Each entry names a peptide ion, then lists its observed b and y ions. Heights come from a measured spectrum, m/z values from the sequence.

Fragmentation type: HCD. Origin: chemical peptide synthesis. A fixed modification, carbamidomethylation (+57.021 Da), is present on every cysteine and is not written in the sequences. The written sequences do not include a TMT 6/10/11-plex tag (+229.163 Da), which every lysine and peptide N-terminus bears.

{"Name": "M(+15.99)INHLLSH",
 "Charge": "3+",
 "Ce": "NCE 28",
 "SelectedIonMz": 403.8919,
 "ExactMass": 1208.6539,
 "mz": [156.077,243.109,303.672,356.193,360.693,371.199,417.235,427.741,469.277,484.283,490.290,527.799,604.333,606.336,720.379,741.392],
 "intensity": [999,410,240,390,30,480,10,130,350,50,140,60,360,110,20,120],
 "assignment": ["y(1)","y(2)","y(5)^2+","y(3)","y(6)^2+","b(4)^2+","y(7)^2+","b(5)^2+","y(4)","b(6)^2+","b(2)","b(7)^2+","b(3)","y(5)","y(6)","b(4)"]}

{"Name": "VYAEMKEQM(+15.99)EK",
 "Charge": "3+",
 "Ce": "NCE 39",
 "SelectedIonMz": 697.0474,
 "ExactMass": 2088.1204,
 "mz": [329.239,376.276,492.302,505.318,563.339,590.844,633.860,655.365,692.382,699.380,719.394,780.412,799.420,823.422,857.433,880.952,909.455,1309.723,1713.859],
 "intensity": [999,526,326,231,221,200,11,294,431,84,189,21,32,105,42,32,21,21,11],
 "assignment": ["b(1)","y(1)","b(2)","y(2)","b(3)","b(6)^2+","y(6)^2+","b(7)^2+","b(4)","y(7)^2+","b(8)^2+","y(4)","y(9)^2+","b(5)","b(10)^2+","y(10)^2+","y(5)","b(7)","b(10)"]}

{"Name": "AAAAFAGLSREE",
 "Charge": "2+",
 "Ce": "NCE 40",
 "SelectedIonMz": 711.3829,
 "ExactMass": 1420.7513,
 "mz": [148.060,277.103,301.207,372.244,433.204,443.282,490.246,514.319,520.236,561.283,573.335,637.856,661.387,690.342,732.424,761.379,789.446,902.530,908.447,979.484,989.562,1050.521,1121.559],
 "intensity": [70,70,999,749,100,679,50,949,90,20,70,20,500,110,260,110,500,50,90,70,60,60,70],
 "assignment": ["y(1)","y(2)","b(1)","b(2)","y(3)","b(3)","y(9)^2+","b(4)","y(4)","y(11)^2+","b(10)^2+","b(11)^2+","b(5)","y(6)","b(6)","y(7)","b(7)","b(8)","y(8)","y(9)","b(9)","y(10)","y(11)"]}

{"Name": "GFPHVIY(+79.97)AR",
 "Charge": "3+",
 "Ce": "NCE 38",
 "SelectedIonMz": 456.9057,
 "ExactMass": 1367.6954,
 "mz": [175.119,246.156,287.192,334.690,384.224,419.702,434.260,440.766,468.229,489.186,531.313,602.270,668.372,701.338,838.397],
 "intensity": [110,30,100,170,30,20,999,10,10,110,110,360,60,300,40],
 "assignment": ["y(1)","y(2)","b(1)","b(4)^2+","b(5)^2+","y(6)^2+","b(2)","b(6)^2+","y(7)^2+","y(3)","b(3)","y(4)","b(4)","y(5)","y(6)"]}

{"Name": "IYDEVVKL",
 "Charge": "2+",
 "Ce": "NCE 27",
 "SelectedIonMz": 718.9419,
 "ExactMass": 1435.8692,
 "mz": [343.254,344.252,489.360,506.318,588.428,621.345,653.395,687.497,750.387,816.539,849.456,931.566,1094.630],
 "intensity": [759,70,270,190,180,919,999,170,220,689,130,150,410],
 "assignment": ["b(1)","y(4)^2+","y(2)","b(2)","y(3)","b(3)","b(7)^2+","y(4)","b(4)","y(5)","b(5)","y(6)","y(7)"]}

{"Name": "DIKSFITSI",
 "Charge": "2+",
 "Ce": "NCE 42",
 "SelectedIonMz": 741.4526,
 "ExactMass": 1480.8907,
 "mz": [132.102,219.134,320.182,345.197,451.789,458.281,525.323,581.865,632.389,675.905,815.539,902.571,1024.624,1049.640,1137.708,1162.724],
 "intensity": [50,130,20,549,470,200,999,390,170,60,50,50,30,50,30,20],
 "assignment": ["y(1)","y(2)","y(3)","b(1)","b(4)^2+","b(2)","b(5)^2+","b(6)^2+","b(7)^2+","b(8)^2+","b(3)","b(4)","y(7)","b(5)","y(8)","b(6)"]}

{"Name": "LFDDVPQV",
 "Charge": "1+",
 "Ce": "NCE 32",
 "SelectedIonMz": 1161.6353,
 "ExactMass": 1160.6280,
 "mz": [246.145,343.198,343.254,490.323,605.350,720.377,819.445,916.498,1044.556],
 "intensity": [10,70,90,50,140,999,330,20,30],
 "assignment": ["y(2)","y(3)","b(1)","b(2)","b(3)","b(4)","b(5)","b(6)","b(7)"]}

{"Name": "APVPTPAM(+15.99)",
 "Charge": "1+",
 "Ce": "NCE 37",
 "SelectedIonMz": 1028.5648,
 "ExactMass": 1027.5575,
 "mz": [166.053,237.090,301.207,334.143,398.260,435.191,497.328,532.244,594.381,695.429,728.365,863.519],
 "intensity": [120,100,819,539,500,60,999,120,30,210,10,30],
 "assignment": ["y(1)","y(2)","b(1)","y(3)","b(2)","y(4)","b(3)","y(5)","b(4)","b(5)","y(7)","b(7)"]}

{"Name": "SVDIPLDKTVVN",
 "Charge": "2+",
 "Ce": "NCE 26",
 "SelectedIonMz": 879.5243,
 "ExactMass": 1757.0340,
 "mz": [317.202,416.271,531.298,644.382,663.905,714.429,741.434,763.963,789.503,813.498,854.518,904.530,969.545,1114.667,1227.751,1326.803,1342.778,1441.846],
 "intensity": [30,50,440,340,70,110,10,480,240,999,30,30,280,350,300,10,60,30],
 "assignment": ["b(1)","b(2)","b(3)","b(4)","b(8)^2+","b(9)^2+","b(5)","b(10)^2+","y(5)","b(11)^2+","b(6)","y(6)","b(7)","y(8)","y(9)","b(8)","y(10)","y(11)"]}

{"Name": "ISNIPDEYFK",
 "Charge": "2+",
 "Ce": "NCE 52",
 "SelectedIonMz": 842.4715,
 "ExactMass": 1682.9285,
 "mz": [343.254,376.276,430.286,523.344,544.329,657.413,686.407,815.450,869.493],
 "intensity": [999,240,999,120,609,40,30,10,20],
 "assignment": ["b(1)","y(1)","b(2)","y(2)","b(3)","b(4)","y(3)","y(4)","b(6)"]}